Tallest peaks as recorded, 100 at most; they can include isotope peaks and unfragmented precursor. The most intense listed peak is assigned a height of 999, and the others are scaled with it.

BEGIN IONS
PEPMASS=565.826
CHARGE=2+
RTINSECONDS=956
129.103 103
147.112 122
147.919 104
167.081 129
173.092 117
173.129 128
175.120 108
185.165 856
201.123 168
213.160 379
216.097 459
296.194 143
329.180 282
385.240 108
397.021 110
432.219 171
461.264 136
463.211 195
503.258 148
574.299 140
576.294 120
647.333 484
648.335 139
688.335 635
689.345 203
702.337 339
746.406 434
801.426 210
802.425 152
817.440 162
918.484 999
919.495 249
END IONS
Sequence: LVTAVADNLSK 99%
Mods: none
Elemental formula: C49H87N13O17
Source protein: Ferredoxin (CPZ25_004095, A0A4P9C7F1)
Location: 20-30
Stretches of unproven order: L1-V2, N8-S10
Peak assignments: 129.10 y1-H2O+; 147.11 y1+; 173.09 int. TA; 173.13 int. VT-CO; 185.17 a2+; 201.12 int. VT; 213.16 b2+; 296.19 b3-H2O+; 385.24 b4+; 461.26 y4+; 576.29 y5+; 647.33 y6+; 648.34 y6+ isotope; 746.41 y7+; 817.44 y8+; 918.48 y9+
Probable second peptide in the scan: TNLINAAAGER (2+), giving 175.12 y1+; 216.10 b2+; 329.18 b3+; 432.22 y4+; 503.26 y5+; 688.34 y7+

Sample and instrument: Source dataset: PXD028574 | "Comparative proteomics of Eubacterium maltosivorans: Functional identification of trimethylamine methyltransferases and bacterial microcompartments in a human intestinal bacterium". The analysed material came from Eubacterium maltosivorans. Sample conditions: material: cells; medium: basal medium with 2.5 g/L peptone and 2.5 g/L yeast extract; time: late exponential phase. Proteins were subjected to digestion with trypsin. Instrument: Orbitrap Exploris 480; fragmentation: HCD.